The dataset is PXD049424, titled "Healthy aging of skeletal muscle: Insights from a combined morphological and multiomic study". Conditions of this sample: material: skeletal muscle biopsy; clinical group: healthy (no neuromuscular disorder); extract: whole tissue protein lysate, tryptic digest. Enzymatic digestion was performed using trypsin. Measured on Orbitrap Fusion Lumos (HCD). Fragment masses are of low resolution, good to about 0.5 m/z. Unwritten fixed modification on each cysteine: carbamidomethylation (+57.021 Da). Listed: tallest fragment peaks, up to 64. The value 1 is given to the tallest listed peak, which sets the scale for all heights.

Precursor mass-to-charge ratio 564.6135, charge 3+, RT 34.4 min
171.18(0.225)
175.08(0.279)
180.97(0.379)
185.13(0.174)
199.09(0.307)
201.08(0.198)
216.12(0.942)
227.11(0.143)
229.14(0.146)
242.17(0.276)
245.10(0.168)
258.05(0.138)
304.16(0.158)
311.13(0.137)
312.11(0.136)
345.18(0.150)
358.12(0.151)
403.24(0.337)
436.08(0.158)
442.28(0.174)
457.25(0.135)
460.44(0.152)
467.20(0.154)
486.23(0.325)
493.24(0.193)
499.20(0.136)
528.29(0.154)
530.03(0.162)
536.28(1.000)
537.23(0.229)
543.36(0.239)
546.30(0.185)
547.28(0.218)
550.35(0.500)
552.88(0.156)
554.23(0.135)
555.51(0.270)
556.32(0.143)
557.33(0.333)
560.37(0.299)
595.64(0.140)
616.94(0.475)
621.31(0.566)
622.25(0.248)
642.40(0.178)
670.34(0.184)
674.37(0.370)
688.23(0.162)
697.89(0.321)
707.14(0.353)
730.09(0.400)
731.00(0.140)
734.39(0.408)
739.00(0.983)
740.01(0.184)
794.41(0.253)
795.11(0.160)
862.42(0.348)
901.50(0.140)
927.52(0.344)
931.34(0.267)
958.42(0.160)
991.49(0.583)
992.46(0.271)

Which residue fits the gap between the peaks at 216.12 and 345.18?
With a residue mass of 129.04, glutamate (E) matches the gap of 129.06.

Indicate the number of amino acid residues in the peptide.
It contains 14 residues.

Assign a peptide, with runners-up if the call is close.
1. SQEDLKEQLAM[+15.9949]VER	secure, 99%

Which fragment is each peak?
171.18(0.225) [none]
175.08(0.279) [y1]
180.97(0.379) [none]
185.13(0.174) [none]
199.09(0.307) [b2-NH3]
201.08(0.198) [none]
216.12(0.942) [b2]
227.11(0.143) [none]
229.14(0.146) [none]
242.17(0.276) [none]
245.10(0.168) [none]
258.05(0.138) [none]
304.16(0.158) [y2]
311.13(0.137) [y5(2+)]
312.11(0.136) [none]
345.18(0.150) [b3]
358.12(0.151) [none]
403.24(0.337) [y3]
436.08(0.158) [none]
442.28(0.174) [none]
457.25(0.135) [none]
460.44(0.152) [none]
467.20(0.154) [none]
486.23(0.325) [none]
493.24(0.193) [y12(3+)]
499.20(0.136) [none]
528.29(0.154) [none]
530.03(0.162) [none]
536.28(1.000) [b9(2+)]
537.23(0.229) [none]
543.36(0.239) [none]
546.30(0.185) [none]
547.28(0.218) [none]
550.35(0.500) [y4]
552.88(0.156) [none]
554.23(0.135) [none]
555.51(0.270) [none]
556.32(0.143) [none]
557.33(0.333) [none]
560.37(0.299) [y9(2+)]
595.64(0.140) [none]
616.94(0.475) [y10(2+)]
621.31(0.566) [y5]
622.25(0.248) [y5 M+1]
642.40(0.178) [none]
670.34(0.184) [none]
674.37(0.370) [y11(2+)]
688.23(0.162) [none]
697.89(0.321) [none]
707.14(0.353) [none]
730.09(0.400) [none]
731.00(0.140) [none]
734.39(0.408) [y6]
739.00(0.983) [y12(2+)]
740.01(0.184) [none]
794.41(0.253) [none]
795.11(0.160) [none]
862.42(0.348) [y7]
901.50(0.140) [none]
927.52(0.344) [none]
931.34(0.267) [none]
958.42(0.160) [b8]
991.49(0.583) [y8]
992.46(0.271) [y8 M+1]

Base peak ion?
m/z 536.28 is due to b9(2+), that is, the first 9 residues (SQEDLKEQL), charge 2+.

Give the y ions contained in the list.
y1, y2, y3, y4, y5, y6, y7, y8, y9, y10, y11 and y12.

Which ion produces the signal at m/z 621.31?
It is y5 at m/z 621.31: the last 5 residues (AMVER), charge 1+.

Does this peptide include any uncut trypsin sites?
The chain stayed uncut after K6, which makes 1.